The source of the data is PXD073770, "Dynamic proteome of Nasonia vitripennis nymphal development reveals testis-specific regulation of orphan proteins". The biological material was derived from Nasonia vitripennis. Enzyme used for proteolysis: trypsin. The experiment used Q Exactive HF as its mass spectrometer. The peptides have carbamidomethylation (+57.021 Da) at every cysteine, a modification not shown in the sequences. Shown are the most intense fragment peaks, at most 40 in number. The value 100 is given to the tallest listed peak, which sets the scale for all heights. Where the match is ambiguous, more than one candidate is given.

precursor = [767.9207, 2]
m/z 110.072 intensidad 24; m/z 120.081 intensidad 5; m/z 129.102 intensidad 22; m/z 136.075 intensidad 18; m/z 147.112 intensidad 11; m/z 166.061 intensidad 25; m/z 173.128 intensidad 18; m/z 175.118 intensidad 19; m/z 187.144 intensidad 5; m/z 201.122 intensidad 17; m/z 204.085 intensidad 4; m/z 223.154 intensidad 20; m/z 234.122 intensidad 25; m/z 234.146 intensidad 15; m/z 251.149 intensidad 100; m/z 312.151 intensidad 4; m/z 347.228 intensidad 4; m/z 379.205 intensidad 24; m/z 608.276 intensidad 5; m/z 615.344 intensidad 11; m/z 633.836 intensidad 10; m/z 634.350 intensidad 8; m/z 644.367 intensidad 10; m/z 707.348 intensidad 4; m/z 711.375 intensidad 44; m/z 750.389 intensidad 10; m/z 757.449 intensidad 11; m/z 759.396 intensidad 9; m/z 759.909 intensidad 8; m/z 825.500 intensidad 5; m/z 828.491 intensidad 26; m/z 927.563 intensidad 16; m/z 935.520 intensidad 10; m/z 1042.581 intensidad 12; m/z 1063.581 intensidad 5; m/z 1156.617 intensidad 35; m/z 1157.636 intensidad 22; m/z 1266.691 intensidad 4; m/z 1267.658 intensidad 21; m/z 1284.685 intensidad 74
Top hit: LHQNDVAINELIR [secure]
Modifications: none
Calculated monoisotopic mass: 1533.8263 Da
Precursor error: +0.3 ppm
Taxon: Nasonia vitripennis
Fragment ions:
175.118 y1 +R
644.367 y5
757.449 y6 +I
828.491 y7 +A
927.563 y8 +V
1042.581 y9 +D
1156.617 y10 +N
1284.685 y11 +Q
711.375 y12²⁺ +H
251.149 b2 +LH
379.205 b3 +Q
608.276 b5 +ND
707.348 b6 +V
1266.691 y11-H2O
1267.658 y11-NH3
633.836 y11-H2O²⁺
223.154 a2
759.396 p-NH3²⁺
110.072 H immonium